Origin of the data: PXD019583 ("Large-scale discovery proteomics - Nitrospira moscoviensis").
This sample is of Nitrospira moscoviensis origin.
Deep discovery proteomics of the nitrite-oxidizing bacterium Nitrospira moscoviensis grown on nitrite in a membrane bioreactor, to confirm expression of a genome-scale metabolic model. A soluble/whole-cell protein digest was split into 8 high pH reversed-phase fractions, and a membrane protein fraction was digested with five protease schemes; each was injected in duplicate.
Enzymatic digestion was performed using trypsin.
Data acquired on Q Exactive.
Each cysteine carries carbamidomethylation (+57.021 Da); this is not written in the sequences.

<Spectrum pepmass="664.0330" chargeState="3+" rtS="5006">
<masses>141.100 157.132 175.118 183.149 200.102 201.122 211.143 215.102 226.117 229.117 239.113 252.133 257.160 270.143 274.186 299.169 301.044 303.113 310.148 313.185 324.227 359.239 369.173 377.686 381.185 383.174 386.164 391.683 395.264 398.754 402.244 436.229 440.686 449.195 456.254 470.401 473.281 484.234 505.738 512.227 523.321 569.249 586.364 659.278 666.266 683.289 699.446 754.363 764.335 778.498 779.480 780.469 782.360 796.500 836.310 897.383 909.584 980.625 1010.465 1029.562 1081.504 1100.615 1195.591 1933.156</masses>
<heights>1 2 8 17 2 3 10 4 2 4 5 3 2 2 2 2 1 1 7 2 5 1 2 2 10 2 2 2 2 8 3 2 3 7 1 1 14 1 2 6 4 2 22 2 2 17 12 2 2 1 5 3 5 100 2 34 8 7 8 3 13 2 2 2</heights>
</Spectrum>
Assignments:
796.50  y7
897.38  b9
586.36  y5
683.29  b7
183.15  internal-LP-28
473.28  y4
1081.50  b11
699.45  y6
211.14  internal-LP
381.19  b4
909.58  y8
175.12  y1
1010.47  b10
398.75  y7^2
310.15  b3
449.20  b9^2
980.63  y9
512.23  b5
324.23  internal-LPL
782.36  b8
239.11  b2
779.48  y7-17
215.10  internal-VD
523.32  internal-PLLAQ
229.12  internal-DL
201.12  internal-DL-28
402.24  y3
440.69  b9-17^2
391.68  b8^2
257.16  y2-17
754.36  a8
569.25  b6
274.19  y2
505.74  b10^2
313.19  internal-LAQ
395.26  internal-LALP
666.27  b7-17
386.16  internal-GNVD
299.17  internal-AQV
200.10  internal-AQ
456.25  y4-17
484.23  a5
303.11  internal-MGN
Sequence: THAAMGNVDLALPLLAQVR
Assignment confidence: 99%
Mods: none; Formula: C87H148N26O25S; Calculated mass: 1989.0830 Da; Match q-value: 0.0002; Measured neutral mass: 1989.077 Da; Order not fixed by the main ion series: T1-H2